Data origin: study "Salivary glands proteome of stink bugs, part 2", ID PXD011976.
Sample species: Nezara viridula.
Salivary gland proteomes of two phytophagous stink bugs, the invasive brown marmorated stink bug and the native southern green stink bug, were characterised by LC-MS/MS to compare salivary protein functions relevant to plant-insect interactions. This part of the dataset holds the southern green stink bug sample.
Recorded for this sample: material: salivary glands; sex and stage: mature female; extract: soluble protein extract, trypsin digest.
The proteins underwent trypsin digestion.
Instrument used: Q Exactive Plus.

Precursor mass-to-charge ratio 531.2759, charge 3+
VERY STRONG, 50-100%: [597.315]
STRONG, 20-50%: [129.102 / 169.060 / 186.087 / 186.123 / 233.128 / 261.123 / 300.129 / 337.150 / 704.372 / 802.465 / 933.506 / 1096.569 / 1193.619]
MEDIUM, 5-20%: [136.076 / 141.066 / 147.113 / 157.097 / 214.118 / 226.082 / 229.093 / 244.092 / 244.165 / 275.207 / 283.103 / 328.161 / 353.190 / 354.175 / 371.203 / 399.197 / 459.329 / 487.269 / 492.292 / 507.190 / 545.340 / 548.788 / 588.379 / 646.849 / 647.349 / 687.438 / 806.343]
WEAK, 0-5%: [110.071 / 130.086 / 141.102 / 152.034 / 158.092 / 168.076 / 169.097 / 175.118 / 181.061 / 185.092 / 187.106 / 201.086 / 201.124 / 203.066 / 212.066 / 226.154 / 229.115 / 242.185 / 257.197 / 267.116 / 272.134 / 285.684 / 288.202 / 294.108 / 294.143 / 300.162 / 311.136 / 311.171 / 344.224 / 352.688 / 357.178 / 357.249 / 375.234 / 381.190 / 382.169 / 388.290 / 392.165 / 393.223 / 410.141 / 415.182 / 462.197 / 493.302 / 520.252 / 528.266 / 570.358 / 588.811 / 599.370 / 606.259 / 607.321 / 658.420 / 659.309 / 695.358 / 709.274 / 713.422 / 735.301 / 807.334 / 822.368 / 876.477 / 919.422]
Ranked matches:
#1 ANNVPYMDVEALKK (confident, 99%)
Chemical formula: C70H114N18O22S; Precursor error: -1.1 ppm; Backbone bonds with an ion: 11 of 13; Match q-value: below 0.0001; Order taken from the database: A1-N2, V9-E10
Ions assigned: [(147.113, "y1"), (275.207, "y2"), (388.290, "y3"), (459.329, "y4"), (687.438, "y6"), (344.224, "y6++"), (802.465, "y7"), (933.506, "y8"), (1096.569, "y9"), (548.788, "y9++"), (1193.619, "y10"), (597.315, "y10++"), (646.849, "y11++"), (186.087, "b2"), (300.129, "b3"), (399.197, "b4"), (659.309, "b6"), (129.102, "y1-H2O"), (130.086, "y1-NH3"), (257.197, "y2-H2O"), (570.358, "y5-H2O"), (285.684, "y5-H2O++"), (393.223, "y7-NH3++"), (695.358, "y12-NH3++"), (168.076, "b2-H2O"), (169.060, "b2-NH3"), (283.103, "b3-NH3"), (381.190, "b4-H2O"), (382.169, "b4-NH3"), (158.092, "a2"), (272.134, "a3"), (371.203, "a4"), (186.123, "internal-NV-CO"), (201.086, "internal-EA"), (214.118, "internal-NV"), (229.093, "internal-NN"), (233.128, "internal-PY-CO"), (242.185, "internal-LK"), (261.123, "internal-PY"), (311.171, "internal-NVP"), (328.161, "internal-NNV"), (392.165, "internal-PYM"), (415.182, "internal-DVEA"), (507.190, "internal-PYMD"), (606.259, "internal-PYMDV"), (735.301, "internal-PYMDVE"), (136.076, "Imm-Y"), (647.349, "y11++ M+1")]